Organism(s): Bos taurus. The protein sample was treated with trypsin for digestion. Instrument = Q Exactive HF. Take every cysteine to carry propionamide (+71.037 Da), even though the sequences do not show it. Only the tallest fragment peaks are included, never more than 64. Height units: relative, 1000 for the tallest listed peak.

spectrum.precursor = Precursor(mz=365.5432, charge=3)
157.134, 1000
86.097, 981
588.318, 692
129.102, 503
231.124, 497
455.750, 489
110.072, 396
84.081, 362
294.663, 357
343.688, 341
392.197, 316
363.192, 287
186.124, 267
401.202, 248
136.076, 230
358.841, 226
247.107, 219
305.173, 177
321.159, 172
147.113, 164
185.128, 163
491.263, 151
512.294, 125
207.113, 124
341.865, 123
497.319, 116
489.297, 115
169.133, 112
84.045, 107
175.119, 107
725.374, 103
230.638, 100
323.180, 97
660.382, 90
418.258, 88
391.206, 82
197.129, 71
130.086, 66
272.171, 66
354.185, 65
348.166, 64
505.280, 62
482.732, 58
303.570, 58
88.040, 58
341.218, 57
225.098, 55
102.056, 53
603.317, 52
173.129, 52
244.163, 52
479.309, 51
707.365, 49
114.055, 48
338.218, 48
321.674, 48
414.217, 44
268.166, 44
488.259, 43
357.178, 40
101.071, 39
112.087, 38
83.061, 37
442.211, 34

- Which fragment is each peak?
  147.113  y1 +K
321.159  y2 +C
392.197  y3 +A
491.263  y4 +V
588.318  y5 +P
294.663  y5^2
725.374  y6 +H
363.192  y6^2
455.750  y8^2 +GK
512.294  y9^2 +L
341.865  y9^3
185.128  b2 +AL
129.102  y1-H2O
130.086  y1-NH3
489.297  b5-H2O
157.134  a2
169.133  internal-PV-CO
186.124  internal-GK
197.129  internal-PV
268.166  internal-PVA
442.211  internal-PVAC
84.081  K-NH3 immonium
86.097  L/I immonium
110.072  H immonium

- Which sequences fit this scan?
  ALGKHPVACK
Est. probability: 0.99